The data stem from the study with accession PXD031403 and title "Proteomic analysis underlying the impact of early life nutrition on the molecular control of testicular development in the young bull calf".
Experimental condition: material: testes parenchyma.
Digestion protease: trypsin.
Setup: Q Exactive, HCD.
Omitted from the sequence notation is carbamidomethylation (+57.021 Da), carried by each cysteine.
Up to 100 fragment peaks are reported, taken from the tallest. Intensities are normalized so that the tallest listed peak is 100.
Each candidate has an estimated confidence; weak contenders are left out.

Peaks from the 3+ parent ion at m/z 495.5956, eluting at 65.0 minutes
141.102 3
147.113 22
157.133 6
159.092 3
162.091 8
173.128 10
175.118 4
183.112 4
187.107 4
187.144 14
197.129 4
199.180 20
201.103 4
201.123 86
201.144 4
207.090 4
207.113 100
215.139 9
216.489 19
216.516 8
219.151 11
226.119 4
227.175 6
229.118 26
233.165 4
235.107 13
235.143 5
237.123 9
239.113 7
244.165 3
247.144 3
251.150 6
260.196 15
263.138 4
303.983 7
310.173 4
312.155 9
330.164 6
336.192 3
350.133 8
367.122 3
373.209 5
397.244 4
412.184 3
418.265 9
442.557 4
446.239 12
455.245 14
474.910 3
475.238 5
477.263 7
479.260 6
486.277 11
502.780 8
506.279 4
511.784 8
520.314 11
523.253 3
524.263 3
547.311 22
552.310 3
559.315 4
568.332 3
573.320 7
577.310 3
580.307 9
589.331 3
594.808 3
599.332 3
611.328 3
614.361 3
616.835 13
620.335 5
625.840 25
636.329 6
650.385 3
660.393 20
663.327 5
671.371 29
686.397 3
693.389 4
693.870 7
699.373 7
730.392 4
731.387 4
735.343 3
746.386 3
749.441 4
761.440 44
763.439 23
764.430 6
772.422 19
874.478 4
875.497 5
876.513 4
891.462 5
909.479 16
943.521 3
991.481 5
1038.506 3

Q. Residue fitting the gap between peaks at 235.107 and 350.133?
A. The difference is 115.026, which corresponds to aspartate (D), residue mass 115.027.

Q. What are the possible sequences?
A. SFDLIHTPQGELK (0.99)

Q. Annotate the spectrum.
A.
* 147.113 = y1
* 260.196 = y2
* 671.371 = y6
* 336.192 = y6++
* 772.422 = y7
* 909.479 = y8
* 455.245 = y8++
* 511.784 = y9++
* 568.332 = y10++
* 625.840 = y11++
* 699.373 = y12++
* 235.107 = b2
* 350.133 = b3
* 891.462 = y8-H2O
* 446.239 = y8-H2O++
* 502.780 = y9-H2O++
* 559.315 = y10-H2O++
* 616.835 = y11-H2O++
* 207.113 = a2
* 412.184 = internal-PQGE
* 479.260 = internal-DLIH
Probably mixed in: DLTIESLAK (2+, m/z 495.28): b2 229.118, b3 330.164, y4 418.265, y5 547.311, y6 660.393, y7 761.440